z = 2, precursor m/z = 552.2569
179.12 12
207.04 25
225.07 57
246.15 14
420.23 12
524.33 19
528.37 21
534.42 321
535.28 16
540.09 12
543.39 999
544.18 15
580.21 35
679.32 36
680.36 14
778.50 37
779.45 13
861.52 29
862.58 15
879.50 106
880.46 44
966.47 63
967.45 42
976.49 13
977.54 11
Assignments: 420.23 -> y3 +MNR, 580.21 -> y4 +C[+57.0215], 679.32 -> y5 +V, 778.50 -> y6 +V, 879.50 -> y7 +T, 966.47 -> y8 +S, 225.07 -> b2 +HS, 524.33 -> b5 +TVV, 861.52 -> y7-18, 207.04 -> b2-18, 543.39 -> parent-18^2+, 680.36 -> y5 M+1, 779.45 -> y6 M+1, 862.58 -> y7-18 M+1, 880.46 -> y7 M+1, 967.45 -> y8 M+1
Top hit: HSTVVC[+57.0215]MNR
Confidence: 99%
Elemental formula: C43H74N16O14S2
Taxon: Trypanosoma brucei
Neutral mass: 1102.499 Da
Order not fixed by the main ion series: M7-R9

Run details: The specimen is from Trypanosoma brucei brucei TREU927. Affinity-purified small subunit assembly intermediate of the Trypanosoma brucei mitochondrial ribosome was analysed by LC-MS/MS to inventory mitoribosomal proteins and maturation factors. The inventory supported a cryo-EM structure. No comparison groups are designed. Conditions of this sample: strain: TREU927; material: affinity-purified mitoribosomal small subunit assembly intermediate. The digestion used trypsin. Acquisition was done on LTQ Orbitrap Elite. Fragment masses are of low resolution, good to about 0.5 m/z.